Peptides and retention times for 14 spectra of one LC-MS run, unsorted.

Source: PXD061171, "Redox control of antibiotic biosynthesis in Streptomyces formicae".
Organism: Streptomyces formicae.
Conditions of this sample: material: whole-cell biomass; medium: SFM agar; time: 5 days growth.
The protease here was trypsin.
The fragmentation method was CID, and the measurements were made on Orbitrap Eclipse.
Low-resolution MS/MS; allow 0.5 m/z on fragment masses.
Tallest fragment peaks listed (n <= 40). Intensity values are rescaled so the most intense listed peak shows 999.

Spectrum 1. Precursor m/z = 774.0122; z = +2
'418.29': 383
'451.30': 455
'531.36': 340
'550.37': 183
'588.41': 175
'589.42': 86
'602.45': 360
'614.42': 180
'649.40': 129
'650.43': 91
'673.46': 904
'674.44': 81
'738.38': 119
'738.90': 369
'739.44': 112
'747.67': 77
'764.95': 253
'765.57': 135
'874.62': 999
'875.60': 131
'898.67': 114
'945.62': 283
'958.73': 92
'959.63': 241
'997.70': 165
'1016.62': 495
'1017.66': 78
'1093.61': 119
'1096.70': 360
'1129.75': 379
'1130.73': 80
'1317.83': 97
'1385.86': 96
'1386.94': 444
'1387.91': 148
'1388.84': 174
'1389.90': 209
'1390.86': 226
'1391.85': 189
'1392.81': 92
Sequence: [TMTpro]-LIAAPNLVK[TMTpro]
Confidence: 99%
Labelled peaks:
'418.29': 383 = b1
'451.30': 455 = y1
'531.36': 340 = b2
'550.37': 183 = y2
'588.41': 175 = n/a
'589.42': 86 = n/a
'602.45': 360 = b3
'614.42': 180 = n/a
'649.40': 129 = n/a
'650.43': 91 = n/a
'673.46': 904 = b4
'674.44': 81 = b4 13C
'738.38': 119 = n/a
'738.90': 369 = n/a
'739.44': 112 = n/a
'747.67': 77 = n/a
'764.95': 253 = parent-18^2+
'765.57': 135 = n/a
'874.62': 999 = y5
'875.60': 131 = y5 13C
'898.67': 114 = n/a
'945.62': 283 = y6
'958.73': 92 = n/a
'959.63': 241 = n/a
'997.70': 165 = b7
'1016.62': 495 = y7
'1017.66': 78 = y7 13C
'1093.61': 119 = n/a
'1096.70': 360 = b8
'1129.75': 379 = y8
'1130.73': 80 = y8 13C
'1317.83': 97 = n/a
'1385.86': 96 = n/a
'1386.94': 444 = n/a
'1387.91': 148 = n/a
'1388.84': 174 = n/a
'1389.90': 209 = n/a
'1390.86': 226 = n/a
'1391.85': 189 = n/a
'1392.81': 92 = n/a
tR = 79.0 min

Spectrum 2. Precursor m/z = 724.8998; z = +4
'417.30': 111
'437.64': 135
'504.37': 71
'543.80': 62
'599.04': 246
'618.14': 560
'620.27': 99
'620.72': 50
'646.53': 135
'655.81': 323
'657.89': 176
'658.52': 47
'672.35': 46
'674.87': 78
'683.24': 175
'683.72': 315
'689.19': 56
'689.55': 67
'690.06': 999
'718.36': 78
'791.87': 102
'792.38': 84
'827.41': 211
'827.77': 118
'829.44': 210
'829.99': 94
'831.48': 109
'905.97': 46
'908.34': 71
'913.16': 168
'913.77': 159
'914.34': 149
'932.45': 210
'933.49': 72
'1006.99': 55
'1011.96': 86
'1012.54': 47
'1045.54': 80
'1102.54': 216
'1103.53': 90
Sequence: [TMTpro]-K[TMTpro]HPDLDITEHGLTLWDLER
Confidence: 99%
Labelled peaks:
'417.30': 111 = y3
'437.64': 135 = n/a
'504.37': 71 = n/a
'543.80': 62 = n/a
'599.04': 246 = n/a
'618.14': 560 = b11^3+
'620.27': 99 = y10^2+
'620.72': 50 = n/a
'646.53': 135 = n/a
'655.81': 323 = b12^3+
'657.89': 176 = b6^2+
'658.52': 47 = n/a
'672.35': 46 = n/a
'674.87': 78 = n/a
'683.24': 175 = n/a
'683.72': 315 = n/a
'689.19': 56 = n/a
'689.55': 67 = b13^3+
'690.06': 999 = n/a
'718.36': 78 = y5
'791.87': 102 = y13^2+
'792.38': 84 = n/a
'827.41': 211 = n/a
'827.77': 118 = b16^3+
'829.44': 210 = b9^2+
'829.99': 94 = n/a
'831.48': 109 = y6
'905.97': 46 = y15^2+
'908.34': 71 = b18^3+
'913.16': 168 = n/a
'913.77': 159 = n/a
'914.34': 149 = n/a
'932.45': 210 = y7
'933.49': 72 = y7 13C
'1006.99': 55 = n/a
'1011.96': 86 = y17^2+
'1012.54': 47 = n/a
'1045.54': 80 = y8
'1102.54': 216 = y9
'1103.53': 90 = y9 13C
tR = 80.3 min

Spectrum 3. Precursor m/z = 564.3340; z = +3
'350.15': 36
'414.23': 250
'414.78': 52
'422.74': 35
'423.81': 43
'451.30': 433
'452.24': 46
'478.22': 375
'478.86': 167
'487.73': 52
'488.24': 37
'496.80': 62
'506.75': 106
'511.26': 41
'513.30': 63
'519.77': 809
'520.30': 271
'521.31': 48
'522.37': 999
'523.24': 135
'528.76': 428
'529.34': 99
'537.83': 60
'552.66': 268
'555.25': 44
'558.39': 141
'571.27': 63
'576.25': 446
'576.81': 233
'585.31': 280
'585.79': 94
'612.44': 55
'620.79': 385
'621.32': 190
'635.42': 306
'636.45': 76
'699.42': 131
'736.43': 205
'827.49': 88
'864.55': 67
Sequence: [TMTpro]-HAWQQTLAK[TMTpro]
Confidence: 99%
Labelled peaks:
'350.15': 36 = b3^2+
'414.23': 250 = a1 or b4^2+
'414.78': 52 = n/a
'422.74': 35 = n/a
'423.81': 43 = y5-18^2+
'451.30': 433 = y1
'452.24': 46 = y1 13C
'478.22': 375 = b5^2+
'478.86': 167 = n/a
'487.73': 52 = n/a
'488.24': 37 = n/a
'496.80': 62 = y6^2+
'506.75': 106 = n/a
'511.26': 41 = n/a
'513.30': 63 = b2
'519.77': 809 = b6-18^2+
'520.30': 271 = n/a
'521.31': 48 = n/a
'522.37': 999 = y2
'523.24': 135 = y2 13C
'528.76': 428 = b6^2+
'529.34': 99 = n/a
'537.83': 60 = n/a
'552.66': 268 = n/a
'555.25': 44 = n/a
'558.39': 141 = parent-18^3+
'571.27': 63 = n/a
'576.25': 446 = n/a
'576.81': 233 = b7-17^2+ or b7-18^2+
'585.31': 280 = b7^2+
'585.79': 94 = n/a
'612.44': 55 = n/a
'620.79': 385 = b8^2+
'621.32': 190 = n/a
'635.42': 306 = y3
'636.45': 76 = y3 13C
'699.42': 131 = b3
'736.43': 205 = y4
'827.49': 88 = b4
'864.55': 67 = y5
tR = 56.3 min

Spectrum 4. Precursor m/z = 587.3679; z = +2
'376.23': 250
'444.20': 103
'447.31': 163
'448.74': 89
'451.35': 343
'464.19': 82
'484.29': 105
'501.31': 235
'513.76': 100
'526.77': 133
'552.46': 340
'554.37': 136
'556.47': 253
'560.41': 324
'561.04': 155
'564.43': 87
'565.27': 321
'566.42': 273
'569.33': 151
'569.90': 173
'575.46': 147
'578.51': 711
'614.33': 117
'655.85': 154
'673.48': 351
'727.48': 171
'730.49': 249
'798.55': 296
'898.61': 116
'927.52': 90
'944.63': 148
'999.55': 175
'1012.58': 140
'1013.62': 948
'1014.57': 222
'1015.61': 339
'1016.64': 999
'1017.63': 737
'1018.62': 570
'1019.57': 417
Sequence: [TMTpro]-AALLGPATR
Confidence: 99%
Labelled peaks:
'376.23': 250 = b1
'444.20': 103 = y4
'447.31': 163 = b2
'448.74': 89 = n/a
'451.35': 343 = n/a
'464.19': 82 = n/a
'484.29': 105 = y5-17
'501.31': 235 = y5
'513.76': 100 = n/a
'526.77': 133 = n/a
'552.46': 340 = n/a
'554.37': 136 = n/a
'556.47': 253 = n/a
'560.41': 324 = b3
'561.04': 155 = n/a
'564.43': 87 = n/a
'565.27': 321 = n/a
'566.42': 273 = n/a
'569.33': 151 = n/a
'569.90': 173 = n/a
'575.46': 147 = n/a
'578.51': 711 = parent-18^2+
'614.33': 117 = y6
'655.85': 154 = n/a
'673.48': 351 = b4
'727.48': 171 = y7
'730.49': 249 = b5
'798.55': 296 = y8
'898.61': 116 = b7
'927.52': 90 = n/a
'944.63': 148 = n/a
'999.55': 175 = b8
'1012.58': 140 = n/a
'1013.62': 948 = n/a
'1014.57': 222 = n/a
'1015.61': 339 = n/a
'1016.64': 999 = n/a
'1017.63': 737 = n/a
'1018.62': 570 = n/a
'1019.57': 417 = n/a
tR = 61.3 min

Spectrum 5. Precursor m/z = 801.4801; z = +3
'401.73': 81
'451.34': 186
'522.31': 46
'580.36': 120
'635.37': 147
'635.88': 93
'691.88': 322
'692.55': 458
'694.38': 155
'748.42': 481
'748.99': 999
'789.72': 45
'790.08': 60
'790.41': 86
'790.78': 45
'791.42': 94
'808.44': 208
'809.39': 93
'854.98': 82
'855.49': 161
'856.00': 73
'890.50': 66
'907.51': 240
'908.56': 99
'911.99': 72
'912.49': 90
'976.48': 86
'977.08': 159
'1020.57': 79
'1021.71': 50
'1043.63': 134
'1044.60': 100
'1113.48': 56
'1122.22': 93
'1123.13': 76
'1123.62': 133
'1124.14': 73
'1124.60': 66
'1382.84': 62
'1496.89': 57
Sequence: [TMTpro]-RLLDLGAPEIIVNNEK[TMTpro]
Confidence: 99%
Labelled peaks:
'401.73': 81 = b4^2+
'451.34': 186 = y1
'522.31': 46 = b7^2+
'580.36': 120 = y2
'635.37': 147 = b9^2+
'635.88': 93 = n/a
'691.88': 322 = b10^2+
'692.55': 458 = n/a
'694.38': 155 = y3
'748.42': 481 = b11^2+
'748.99': 999 = n/a
'789.72': 45 = n/a
'790.08': 60 = n/a
'790.41': 86 = y4-18
'790.78': 45 = n/a
'791.42': 94 = y4-17
'808.44': 208 = y4
'809.39': 93 = y4 13C
'854.98': 82 = n/a
'855.49': 161 = b13^2+
'856.00': 73 = n/a
'890.50': 66 = y5-17
'907.51': 240 = y5
'908.56': 99 = y5 13C
'911.99': 72 = n/a
'912.49': 90 = b14^2+
'976.48': 86 = b15^2+
'977.08': 159 = n/a
'1020.57': 79 = y6
'1021.71': 50 = y6 13C
'1043.63': 134 = b7
'1044.60': 100 = b7 13C
'1113.48': 56 = n/a
'1122.22': 93 = n/a
'1123.13': 76 = n/a
'1123.62': 133 = n/a
'1124.14': 73 = n/a
'1124.60': 66 = n/a
'1382.84': 62 = b10
'1496.89': 57 = n/a
tR = 84.3 min

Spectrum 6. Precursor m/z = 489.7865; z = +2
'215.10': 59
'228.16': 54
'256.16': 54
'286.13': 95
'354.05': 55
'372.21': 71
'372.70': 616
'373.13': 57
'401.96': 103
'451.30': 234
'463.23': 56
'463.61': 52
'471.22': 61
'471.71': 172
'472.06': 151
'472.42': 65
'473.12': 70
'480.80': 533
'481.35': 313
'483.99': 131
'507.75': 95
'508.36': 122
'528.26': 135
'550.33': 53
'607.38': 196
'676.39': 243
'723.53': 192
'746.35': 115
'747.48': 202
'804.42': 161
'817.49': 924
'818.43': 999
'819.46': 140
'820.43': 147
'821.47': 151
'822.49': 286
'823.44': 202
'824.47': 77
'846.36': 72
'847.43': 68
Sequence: [TMTpro]-SNGIAGR
Confidence: 99%
Labelled peaks:
'215.10': 59 = y2-17
'228.16': 54 = n/a
'256.16': 54 = n/a
'286.13': 95 = y3-17
'354.05': 55 = n/a
'372.21': 71 = n/a
'372.70': 616 = n/a
'373.13': 57 = n/a
'401.96': 103 = n/a
'451.30': 234 = n/a
'463.23': 56 = n/a
'463.61': 52 = n/a
'471.22': 61 = n/a
'471.71': 172 = n/a
'472.06': 151 = n/a
'472.42': 65 = n/a
'473.12': 70 = n/a
'480.80': 533 = parent-18^2+
'481.35': 313 = n/a
'483.99': 131 = n/a
'507.75': 95 = n/a
'508.36': 122 = n/a
'528.26': 135 = n/a
'550.33': 53 = n/a
'607.38': 196 = n/a
'676.39': 243 = b4
'723.53': 192 = n/a
'746.35': 115 = n/a
'747.48': 202 = b5
'804.42': 161 = b6
'817.49': 924 = n/a
'818.43': 999 = n/a
'819.46': 140 = n/a
'820.43': 147 = n/a
'821.47': 151 = n/a
'822.49': 286 = n/a
'823.44': 202 = n/a
'824.47': 77 = n/a
'846.36': 72 = n/a
'847.43': 68 = n/a
tR = 33.3 min

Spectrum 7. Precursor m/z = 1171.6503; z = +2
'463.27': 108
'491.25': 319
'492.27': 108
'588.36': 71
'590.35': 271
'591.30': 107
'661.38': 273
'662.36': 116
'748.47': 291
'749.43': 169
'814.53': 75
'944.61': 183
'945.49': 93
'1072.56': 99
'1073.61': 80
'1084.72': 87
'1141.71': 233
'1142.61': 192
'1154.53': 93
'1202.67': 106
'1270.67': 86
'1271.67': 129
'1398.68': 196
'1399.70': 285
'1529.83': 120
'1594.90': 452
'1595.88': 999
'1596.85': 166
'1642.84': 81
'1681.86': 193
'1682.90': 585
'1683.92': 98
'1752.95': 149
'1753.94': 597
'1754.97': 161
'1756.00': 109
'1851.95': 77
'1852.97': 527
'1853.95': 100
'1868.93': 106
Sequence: [TMTpro]-WVASPVGAEGGGGVLLLNWR
Confidence: 99%
Labelled peaks:
'463.27': 108 = a1
'491.25': 319 = b1
'492.27': 108 = b1 13C
'588.36': 71 = y4
'590.35': 271 = b2
'591.30': 107 = b2 13C
'661.38': 273 = b3
'662.36': 116 = b3 13C
'748.47': 291 = b4
'749.43': 169 = n/a
'814.53': 75 = y6
'944.61': 183 = b6
'945.49': 93 = b6 13C
'1072.56': 99 = b8
'1073.61': 80 = b8 13C
'1084.72': 87 = y10
'1141.71': 233 = y11
'1142.61': 192 = y11 13C
'1154.53': 93 = n/a
'1202.67': 106 = n/a
'1270.67': 86 = y12
'1271.67': 129 = n/a
'1398.68': 196 = y14
'1399.70': 285 = n/a
'1529.83': 120 = n/a
'1594.90': 452 = y16
'1595.88': 999 = n/a
'1596.85': 166 = n/a
'1642.84': 81 = n/a
'1681.86': 193 = y17
'1682.90': 585 = n/a
'1683.92': 98 = n/a
'1752.95': 149 = y18
'1753.94': 597 = n/a
'1754.97': 161 = n/a
'1756.00': 109 = n/a
'1851.95': 77 = y19
'1852.97': 527 = n/a
'1853.95': 100 = n/a
'1868.93': 106 = n/a
tR = 99.5 min

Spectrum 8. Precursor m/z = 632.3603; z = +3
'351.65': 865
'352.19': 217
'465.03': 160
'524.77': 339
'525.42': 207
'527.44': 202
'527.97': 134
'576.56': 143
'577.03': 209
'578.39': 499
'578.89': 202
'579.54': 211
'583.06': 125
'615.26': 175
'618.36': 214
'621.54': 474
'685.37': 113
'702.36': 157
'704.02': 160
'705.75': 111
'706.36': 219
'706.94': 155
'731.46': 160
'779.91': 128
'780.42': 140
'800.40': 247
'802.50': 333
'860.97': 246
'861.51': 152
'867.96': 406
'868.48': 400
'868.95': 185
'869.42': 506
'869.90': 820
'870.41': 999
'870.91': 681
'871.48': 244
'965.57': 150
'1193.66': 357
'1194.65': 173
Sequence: [TMTpro]-AELLAYLDSAVNRR
Confidence: 99%
Labelled peaks:
'351.65': 865 = y6^2+
'352.19': 217 = n/a
'465.03': 160 = n/a
'524.77': 339 = n/a
'525.42': 207 = n/a
'527.44': 202 = n/a
'527.97': 134 = n/a
'576.56': 143 = n/a
'577.03': 209 = n/a
'578.39': 499 = n/a
'578.89': 202 = n/a
'579.54': 211 = n/a
'583.06': 125 = y10^2+
'615.26': 175 = y5
'618.36': 214 = b3
'621.54': 474 = n/a
'685.37': 113 = y6-17
'702.36': 157 = y6
'704.02': 160 = n/a
'705.75': 111 = n/a
'706.36': 219 = n/a
'706.94': 155 = n/a
'731.46': 160 = b4
'779.91': 128 = n/a
'780.42': 140 = n/a
'800.40': 247 = y7-17
'802.50': 333 = b5
'860.97': 246 = b13^2+
'861.51': 152 = n/a
'867.96': 406 = n/a
'868.48': 400 = n/a
'868.95': 185 = n/a
'869.42': 506 = n/a
'869.90': 820 = n/a
'870.41': 999 = n/a
'870.91': 681 = n/a
'871.48': 244 = n/a
'965.57': 150 = b6
'1193.66': 357 = b8
'1194.65': 173 = b8 13C
tR = 91.9 min

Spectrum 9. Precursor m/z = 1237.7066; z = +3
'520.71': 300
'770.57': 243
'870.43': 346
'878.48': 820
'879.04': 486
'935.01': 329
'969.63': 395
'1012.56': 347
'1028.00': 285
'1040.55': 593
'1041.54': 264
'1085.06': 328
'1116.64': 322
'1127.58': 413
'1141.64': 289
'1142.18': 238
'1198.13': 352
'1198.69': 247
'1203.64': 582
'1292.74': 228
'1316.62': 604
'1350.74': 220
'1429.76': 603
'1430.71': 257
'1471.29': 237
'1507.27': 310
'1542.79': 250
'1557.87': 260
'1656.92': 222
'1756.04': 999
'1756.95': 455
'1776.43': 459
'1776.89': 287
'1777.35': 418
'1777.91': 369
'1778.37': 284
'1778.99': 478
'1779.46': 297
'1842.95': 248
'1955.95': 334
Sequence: [TMTpro]-STFTEVAYLLINGELPK[TMTpro]VDELATFK[TMTpro]
Confidence: 99%
Labelled peaks:
'520.71': 300 = n/a
'770.57': 243 = y4
'870.43': 346 = b5
'878.48': 820 = y10^2+
'879.04': 486 = n/a
'935.01': 329 = y11^2+
'969.63': 395 = b15-18^2+ or b6
'1012.56': 347 = y6
'1028.00': 285 = y13^2+
'1040.55': 593 = b7
'1041.54': 264 = b7 13C
'1085.06': 328 = y14^2+
'1116.64': 322 = n/a
'1127.58': 413 = y7
'1141.64': 289 = y15^2+
'1142.18': 238 = n/a
'1198.13': 352 = y16^2+
'1198.69': 247 = n/a
'1203.64': 582 = b8
'1292.74': 228 = b18^2+
'1316.62': 604 = b9
'1350.74': 220 = b19^2+
'1429.76': 603 = b10
'1430.71': 257 = b10 13C
'1471.29': 237 = b21^2+
'1507.27': 310 = b22^2+
'1542.79': 250 = b11
'1557.87': 260 = n/a
'1656.92': 222 = b12
'1756.04': 999 = y10
'1756.95': 455 = y10 13C
'1776.43': 459 = n/a
'1776.89': 287 = n/a
'1777.35': 418 = n/a
'1777.91': 369 = n/a
'1778.37': 284 = n/a
'1778.99': 478 = n/a
'1779.46': 297 = n/a
'1842.95': 248 = b14
'1955.95': 334 = b15
tR = 113.0 min

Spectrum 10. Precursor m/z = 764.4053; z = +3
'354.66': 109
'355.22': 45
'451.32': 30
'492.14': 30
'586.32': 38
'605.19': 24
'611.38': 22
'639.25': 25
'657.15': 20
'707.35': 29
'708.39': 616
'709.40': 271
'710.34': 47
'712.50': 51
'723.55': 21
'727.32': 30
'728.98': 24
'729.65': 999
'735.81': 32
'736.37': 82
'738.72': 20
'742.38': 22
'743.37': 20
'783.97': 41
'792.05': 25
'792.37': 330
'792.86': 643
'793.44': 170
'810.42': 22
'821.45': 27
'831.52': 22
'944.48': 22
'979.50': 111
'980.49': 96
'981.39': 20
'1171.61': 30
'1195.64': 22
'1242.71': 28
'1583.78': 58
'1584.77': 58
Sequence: [TMTpro]-GGGYGLGISEM[Oxidation]QLPC[Carbamidomethyl]K[TMTpro]
Confidence: 99%
Labelled peaks:
'354.66': 109 = y3^2+
'355.22': 45 = n/a
'451.32': 30 = y1
'492.14': 30 = n/a
'586.32': 38 = n/a
'605.19': 24 = n/a
'611.38': 22 = y2
'639.25': 25 = b4
'657.15': 20 = n/a
'707.35': 29 = n/a
'708.39': 616 = y3
'709.40': 271 = y3 13C
'710.34': 47 = n/a
'712.50': 51 = n/a
'723.55': 21 = n/a
'727.32': 30 = n/a
'728.98': 24 = n/a
'729.65': 999 = n/a
'735.81': 32 = b12^2+
'736.37': 82 = n/a
'738.72': 20 = n/a
'742.38': 22 = y10^2+
'743.37': 20 = n/a
'783.97': 41 = n/a
'792.05': 25 = n/a
'792.37': 330 = n/a
'792.86': 643 = b13^2+
'793.44': 170 = n/a
'810.42': 22 = n/a
'821.45': 27 = y4
'831.52': 22 = n/a
'944.48': 22 = n/a
'979.50': 111 = b8
'980.49': 96 = n/a
'981.39': 20 = n/a
'1171.61': 30 = n/a
'1195.64': 22 = b10
'1242.71': 28 = n/a
'1583.78': 58 = b13
'1584.77': 58 = b13 13C
tR = 71.3 min

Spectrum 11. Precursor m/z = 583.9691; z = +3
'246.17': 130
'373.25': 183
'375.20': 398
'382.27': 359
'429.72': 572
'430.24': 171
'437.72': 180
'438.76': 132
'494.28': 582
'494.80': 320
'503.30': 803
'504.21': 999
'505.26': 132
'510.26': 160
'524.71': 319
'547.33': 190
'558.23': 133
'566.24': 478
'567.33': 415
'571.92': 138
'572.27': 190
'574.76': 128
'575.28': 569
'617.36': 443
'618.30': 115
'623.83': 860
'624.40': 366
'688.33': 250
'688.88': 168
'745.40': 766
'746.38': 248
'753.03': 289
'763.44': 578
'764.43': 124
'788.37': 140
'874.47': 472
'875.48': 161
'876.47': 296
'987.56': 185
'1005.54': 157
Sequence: [TMTpro]-GANDTLEQLEEAR
Confidence: 99%
Labelled peaks:
'246.17': 130 = y2
'373.25': 183 = y6^2+
'375.20': 398 = y3
'382.27': 359 = n/a
'429.72': 572 = b6-18^2+
'430.24': 171 = n/a
'437.72': 180 = y7^2+
'438.76': 132 = n/a
'494.28': 582 = y8^2+
'494.80': 320 = n/a
'503.30': 803 = b7^2+
'504.21': 999 = y4
'505.26': 132 = y4 13C
'510.26': 160 = n/a
'524.71': 319 = n/a
'547.33': 190 = b3
'558.23': 133 = b8-18^2+
'566.24': 478 = n/a
'567.33': 415 = n/a
'571.92': 138 = n/a
'572.27': 190 = n/a
'574.76': 128 = n/a
'575.28': 569 = n/a
'617.36': 443 = y5
'618.30': 115 = y5 13C
'623.83': 860 = b9^2+
'624.40': 366 = n/a
'688.33': 250 = b10^2+
'688.88': 168 = n/a
'745.40': 766 = y6
'746.38': 248 = n/a
'753.03': 289 = b11^2+
'763.44': 578 = b5
'764.43': 124 = b5 13C
'788.37': 140 = b12^2+
'874.47': 472 = y7
'875.48': 161 = y7 13C
'876.47': 296 = b6
'987.56': 185 = y8
'1005.54': 157 = b7
tR = 64.5 min

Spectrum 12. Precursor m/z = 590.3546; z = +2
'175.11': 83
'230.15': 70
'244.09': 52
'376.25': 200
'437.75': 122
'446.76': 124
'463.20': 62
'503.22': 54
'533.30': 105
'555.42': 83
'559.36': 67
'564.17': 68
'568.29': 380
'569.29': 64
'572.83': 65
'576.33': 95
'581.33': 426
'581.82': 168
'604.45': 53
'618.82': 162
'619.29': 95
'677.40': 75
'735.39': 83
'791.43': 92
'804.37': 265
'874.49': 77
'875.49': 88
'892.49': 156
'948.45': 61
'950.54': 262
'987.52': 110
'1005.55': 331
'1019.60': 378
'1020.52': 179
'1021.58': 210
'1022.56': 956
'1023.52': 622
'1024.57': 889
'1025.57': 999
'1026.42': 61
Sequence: [TMTpro]-ASLTNTLR
Confidence: 99%
Labelled peaks:
'175.11': 83 = y1
'230.15': 70 = n/a
'244.09': 52 = n/a
'376.25': 200 = b1
'437.75': 122 = n/a
'446.76': 124 = n/a
'463.20': 62 = b2
'503.22': 54 = y4
'533.30': 105 = n/a
'555.42': 83 = n/a
'559.36': 67 = b3-17
'564.17': 68 = n/a
'568.29': 380 = n/a
'569.29': 64 = n/a
'572.83': 65 = n/a
'576.33': 95 = b3
'581.33': 426 = parent-18^2+
'581.82': 168 = n/a
'604.45': 53 = y5
'618.82': 162 = n/a
'619.29': 95 = n/a
'677.40': 75 = b4
'735.39': 83 = n/a
'791.43': 92 = b5
'804.37': 265 = y7
'874.49': 77 = b6-18
'875.49': 88 = b6-17
'892.49': 156 = b6
'948.45': 61 = n/a
'950.54': 262 = n/a
'987.52': 110 = b7-18
'1005.55': 331 = b7
'1019.60': 378 = n/a
'1020.52': 179 = n/a
'1021.58': 210 = n/a
'1022.56': 956 = n/a
'1023.52': 622 = n/a
'1024.57': 889 = n/a
'1025.57': 999 = n/a
'1026.42': 61 = n/a
tR = 55.3 min

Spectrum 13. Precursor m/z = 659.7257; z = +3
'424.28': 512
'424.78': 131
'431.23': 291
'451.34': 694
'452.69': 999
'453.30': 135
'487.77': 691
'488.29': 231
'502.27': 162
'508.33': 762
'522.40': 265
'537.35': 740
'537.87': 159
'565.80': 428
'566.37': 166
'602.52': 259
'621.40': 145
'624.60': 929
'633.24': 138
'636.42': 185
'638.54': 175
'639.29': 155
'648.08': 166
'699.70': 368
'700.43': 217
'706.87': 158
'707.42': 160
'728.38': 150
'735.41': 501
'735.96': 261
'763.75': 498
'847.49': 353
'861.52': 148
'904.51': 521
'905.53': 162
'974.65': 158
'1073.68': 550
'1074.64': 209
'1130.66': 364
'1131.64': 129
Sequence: [TMTpro]-SGEVLALVGPNGAGK[TMTpro]
Confidence: 99%
Labelled peaks:
'424.28': 512 = y6^2+
'424.78': 131 = n/a
'431.23': 291 = b2-18 or b6^2+
'451.34': 694 = y1
'452.69': 999 = y7^2+
'453.30': 135 = n/a
'487.77': 691 = b7^2+
'488.29': 231 = n/a
'502.27': 162 = y8^2+
'508.33': 762 = y2
'522.40': 265 = n/a
'537.35': 740 = b8^2+
'537.87': 159 = n/a
'565.80': 428 = b9^2+
'566.37': 166 = n/a
'602.52': 259 = n/a
'621.40': 145 = n/a
'624.60': 929 = n/a
'633.24': 138 = n/a
'636.42': 185 = y4
'638.54': 175 = n/a
'639.29': 155 = n/a
'648.08': 166 = n/a
'699.70': 368 = n/a
'700.43': 217 = n/a
'706.87': 158 = n/a
'707.42': 160 = n/a
'728.38': 150 = n/a
'735.41': 501 = b13^2+
'735.96': 261 = n/a
'763.75': 498 = b14^2+
'847.49': 353 = y6
'861.52': 148 = b6
'904.51': 521 = y7
'905.53': 162 = y7 13C
'974.65': 158 = b7
'1073.68': 550 = b8
'1074.64': 209 = b8 13C
'1130.66': 364 = b9
'1131.64': 129 = b9 13C
tR = 76.3 min

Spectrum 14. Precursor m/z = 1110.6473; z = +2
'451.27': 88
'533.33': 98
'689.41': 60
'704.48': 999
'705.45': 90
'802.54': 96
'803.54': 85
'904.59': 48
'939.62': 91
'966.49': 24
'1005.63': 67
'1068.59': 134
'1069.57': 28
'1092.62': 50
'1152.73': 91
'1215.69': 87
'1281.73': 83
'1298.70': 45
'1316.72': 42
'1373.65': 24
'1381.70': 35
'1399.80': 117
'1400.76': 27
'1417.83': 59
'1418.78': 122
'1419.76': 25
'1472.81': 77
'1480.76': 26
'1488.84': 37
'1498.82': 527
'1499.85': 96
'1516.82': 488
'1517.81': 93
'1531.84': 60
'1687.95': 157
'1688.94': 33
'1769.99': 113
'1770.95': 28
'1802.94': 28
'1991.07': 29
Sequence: [TMTpro]-IDGVLHEFTTVPGVK[TMTpro]
Confidence: 99%
Labelled peaks:
'451.27': 88 = y1
'533.33': 98 = b2
'689.41': 60 = b4
'704.48': 999 = y4
'705.45': 90 = y4 13C
'802.54': 96 = b5
'803.54': 85 = y5
'904.59': 48 = y6
'939.62': 91 = b6
'966.49': 24 = n/a
'1005.63': 67 = y7
'1068.59': 134 = b7
'1069.57': 28 = b7 13C
'1092.62': 50 = n/a
'1152.73': 91 = y8
'1215.69': 87 = b8
'1281.73': 83 = y9
'1298.70': 45 = b9-18
'1316.72': 42 = b9
'1373.65': 24 = n/a
'1381.70': 35 = n/a
'1399.80': 117 = b10-18
'1400.76': 27 = n/a
'1417.83': 59 = b10
'1418.78': 122 = y10
'1419.76': 25 = y10 13C
'1472.81': 77 = n/a
'1480.76': 26 = n/a
'1488.84': 37 = a11
'1498.82': 527 = b11-18
'1499.85': 96 = b11-18 13C
'1516.82': 488 = b11
'1517.81': 93 = b11 13C
'1531.84': 60 = y11
'1687.95': 157 = y13
'1688.94': 33 = y13 13C
'1769.99': 113 = b14
'1770.95': 28 = b14 13C
'1802.94': 28 = y14
'1991.07': 29 = n/a
tR = 91.8 min